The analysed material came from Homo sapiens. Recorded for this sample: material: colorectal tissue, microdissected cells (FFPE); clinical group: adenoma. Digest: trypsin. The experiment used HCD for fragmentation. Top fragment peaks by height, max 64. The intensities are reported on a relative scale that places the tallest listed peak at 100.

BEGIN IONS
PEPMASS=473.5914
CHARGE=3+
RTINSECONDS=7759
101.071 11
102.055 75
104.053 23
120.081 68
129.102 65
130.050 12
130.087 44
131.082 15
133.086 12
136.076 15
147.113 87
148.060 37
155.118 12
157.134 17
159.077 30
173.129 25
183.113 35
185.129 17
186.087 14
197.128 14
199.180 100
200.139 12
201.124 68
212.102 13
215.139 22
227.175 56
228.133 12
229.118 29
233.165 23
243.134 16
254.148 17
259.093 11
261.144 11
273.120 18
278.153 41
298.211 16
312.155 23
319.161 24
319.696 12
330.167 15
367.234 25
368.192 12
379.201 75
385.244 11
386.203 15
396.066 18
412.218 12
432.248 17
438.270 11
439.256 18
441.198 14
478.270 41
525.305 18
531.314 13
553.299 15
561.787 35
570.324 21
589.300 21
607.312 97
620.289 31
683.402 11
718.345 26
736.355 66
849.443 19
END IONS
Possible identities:
  LLASANLEEVTMK, confident, 99%
Modified residues: none
Monoisotopic mass: 1417.7487 Da
Precursor error: +2.6 ppm
Bond coverage: 10 of 12
Protein match: Protein DEK (DEK, P35659)
Residues: 332-344
Protein's organism: Homo sapiens
Neutral mass: 1417.752 Da
Order not shown by the fragments: A5-N6
Matched peaks: 147.113 y1, 278.153 y2, 379.201 y3, 478.270 y4, 607.312 y5, 736.355 y6, 849.443 y7, 227.175 b2, 298.211 b3, 385.244 b4, 570.324 b6, 683.402 b7, 129.102 y1-H2O, 130.087 y1-NH3, 589.300 y5-H2O, 718.345 y6-H2O, 367.234 b4-H2O, 438.270 b5-H2O, 553.299 b6-NH3, 199.180 a2, 131.082 int. AS-CO, 157.134 int. LA-CO, 159.077 int. AS, 173.129 int. VT-CO, 183.113 int. VT-H2O, 185.129 int. LA, 186.087 int. AN, 200.139 int. NL-CO, 201.124 int. VT, 215.139 int. LE-CO, 228.133 int. NL, 229.118 int. EV, 243.134 int. LE, 259.093 int. EE, 273.120 int. SAN, 312.155 int. EVT-H2O, 330.167 int. EVT, 386.203 int. SANL, 102.055 Imm-E, 104.053 Imm-M